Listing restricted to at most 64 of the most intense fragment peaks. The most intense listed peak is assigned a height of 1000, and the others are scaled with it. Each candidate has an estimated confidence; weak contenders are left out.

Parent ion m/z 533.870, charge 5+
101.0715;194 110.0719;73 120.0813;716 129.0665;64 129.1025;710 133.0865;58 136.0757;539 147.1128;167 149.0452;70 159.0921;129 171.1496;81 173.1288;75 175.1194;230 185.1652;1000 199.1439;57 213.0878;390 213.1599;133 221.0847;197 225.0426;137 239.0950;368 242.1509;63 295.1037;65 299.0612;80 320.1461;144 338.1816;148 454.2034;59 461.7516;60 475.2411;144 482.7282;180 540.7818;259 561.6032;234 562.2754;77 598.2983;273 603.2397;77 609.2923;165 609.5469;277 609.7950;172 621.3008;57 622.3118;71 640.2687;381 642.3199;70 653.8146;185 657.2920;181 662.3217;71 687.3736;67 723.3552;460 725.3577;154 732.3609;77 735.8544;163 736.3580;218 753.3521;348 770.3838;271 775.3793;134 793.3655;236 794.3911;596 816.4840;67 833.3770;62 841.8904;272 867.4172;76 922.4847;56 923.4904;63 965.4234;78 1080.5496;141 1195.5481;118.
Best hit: VIQEGRGELPDFQDGTKATFHYR picked at isotope +1, highly likely, 90%
Modifications: none | Chemical formula: C118H178N34O37 | Source protein: AH receptor-interacting protein (AIP, O00170) | Location: 17-39 | Organism: Homo sapiens | Measured neutral mass: 2664.314 Da (M+1 peak) | Order not shown by the fragments: V1-I2, G5-G7, E8-L9, G15-T16
Identified fragments: 175.1194 (y1) | 338.1816 (y2) | 475.2411 (y3) | 622.3118 (y4) | 723.3552 (y5) | 794.3911 (y6) | 922.4847 (y7) | 461.7516 (y7(2+)) | 1080.5496 (y9) | 540.7818 (y9(2+)) | 598.2983 (y10(2+)) | 662.3217 (y11(2+)) | 735.8544 (y12(2+)) | 793.3655 (y13(2+)) | 841.8904 (y14(2+)) | 561.6032 (y14(3+)) | 642.3199 (y16(3+)) | 732.3609 (y19(3+)) | 775.3793 (y20(3+)) | 213.1599 (b2) | 653.8146 (y11-NH3(2+)) | 833.3770 (y14-NH3(2+)) | 185.1652 (a2) | 213.0878 (int. PD) | 242.1509 (int. IQ) | 603.2397 (int. PDFQD) | 101.0715 (imm Q) | 110.0719 (imm H) | 120.0813 (imm F) | 136.0757 (imm Y) | 736.3580 (y12(2+) iso1) | 923.4904 (y7 iso1)

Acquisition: The sample derives from Homo sapiens. Sample conditions: material: peripheral blood mononuclear cells; treatment: inflammatory stimulation plus dexamethasone; extract: cytoplasmic proteins. The peptides come from proteins digested with trypsin. Note that fragmentation was by HCD.